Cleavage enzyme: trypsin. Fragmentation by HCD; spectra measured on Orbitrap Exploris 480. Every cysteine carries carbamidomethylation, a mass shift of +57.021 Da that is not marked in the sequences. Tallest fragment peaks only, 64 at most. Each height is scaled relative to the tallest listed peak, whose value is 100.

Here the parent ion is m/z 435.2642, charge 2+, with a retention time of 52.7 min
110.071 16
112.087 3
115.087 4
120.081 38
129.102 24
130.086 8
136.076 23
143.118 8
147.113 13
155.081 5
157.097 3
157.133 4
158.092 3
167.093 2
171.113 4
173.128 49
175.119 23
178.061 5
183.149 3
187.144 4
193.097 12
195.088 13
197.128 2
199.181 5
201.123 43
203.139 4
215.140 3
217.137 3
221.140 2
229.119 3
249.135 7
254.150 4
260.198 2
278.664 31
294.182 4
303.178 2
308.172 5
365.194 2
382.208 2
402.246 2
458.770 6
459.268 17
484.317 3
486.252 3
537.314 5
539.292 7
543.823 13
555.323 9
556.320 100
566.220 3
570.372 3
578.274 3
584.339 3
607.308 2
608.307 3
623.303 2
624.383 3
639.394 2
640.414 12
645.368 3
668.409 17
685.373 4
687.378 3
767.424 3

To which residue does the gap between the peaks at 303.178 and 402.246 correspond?
Observed difference: 99.068. Matching residue: valine (V). Residue mass: 99.068.

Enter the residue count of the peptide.
8 residues in total.

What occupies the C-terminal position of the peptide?
That is arginine (R).

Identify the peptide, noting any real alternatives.
SLLPGVQR - 99%

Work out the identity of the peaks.
immonium R-NH3 at 112.087, int GV-CO at 129.102, int PG at 155.081, int GV at 157.097, y1-NH3 at 158.092, a2 at 173.128, y1 at 175.119, b2 at 201.123, int PGV at 254.150, y5++ at 278.664, y2 at 303.178, int PGVQ at 382.208, y3 at 402.246, y4 at 459.268, y5-NH3 at 539.292, y5 at 556.320

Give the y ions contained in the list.
y1, y2, y3, y4 and y5.